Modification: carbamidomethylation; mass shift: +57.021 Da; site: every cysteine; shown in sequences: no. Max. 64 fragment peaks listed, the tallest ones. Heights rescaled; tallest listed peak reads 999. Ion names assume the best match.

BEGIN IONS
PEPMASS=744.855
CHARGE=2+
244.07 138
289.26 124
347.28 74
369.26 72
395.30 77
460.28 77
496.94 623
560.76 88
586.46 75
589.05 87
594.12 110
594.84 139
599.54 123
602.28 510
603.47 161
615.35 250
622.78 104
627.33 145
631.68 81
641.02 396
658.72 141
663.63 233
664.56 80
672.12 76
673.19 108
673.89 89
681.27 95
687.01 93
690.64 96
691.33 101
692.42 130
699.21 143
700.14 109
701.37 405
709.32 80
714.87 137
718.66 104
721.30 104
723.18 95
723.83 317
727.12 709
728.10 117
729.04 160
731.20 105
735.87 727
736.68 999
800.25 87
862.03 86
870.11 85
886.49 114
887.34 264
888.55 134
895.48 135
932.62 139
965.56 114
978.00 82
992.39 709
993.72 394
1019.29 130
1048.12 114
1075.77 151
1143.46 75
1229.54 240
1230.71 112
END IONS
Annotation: y2 = 244.07, y5 = 602.28, y6 = 701.37, y8 = 895.48, y9 = 992.39, y10 2+ = 560.76, y11 2+ = 641.02, b3 = 369.26, b5 = 594.12, b6 = 691.33, b8 = 887.34, b6-H2O = 673.19, y9 2+ or b4 = 496.94, prec-H2O 2+ = 735.87, prec-NH3 2+ = 736.68, y5 isotope = 603.47
Putative IDs:
1. (-nh3)-QPCQPPPVCPTPK	0.99
PTMs: ammonia loss on the N-terminus | Matched intensity: 46% | Order not fixed by the main ion series: Q1-P2, C9-T11, P12-K13

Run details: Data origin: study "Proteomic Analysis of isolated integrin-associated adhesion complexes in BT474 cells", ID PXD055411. Organism(s): Homo sapiens. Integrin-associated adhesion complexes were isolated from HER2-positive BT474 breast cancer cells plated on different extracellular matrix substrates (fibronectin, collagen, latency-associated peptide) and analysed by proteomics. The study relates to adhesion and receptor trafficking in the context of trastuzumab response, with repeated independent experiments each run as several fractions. The sample: strain: BT474; material: isolated integrin-associated adhesion complexes. Spectra were acquired on LTQ FT. Fragment tolerance: 0.5 m/z.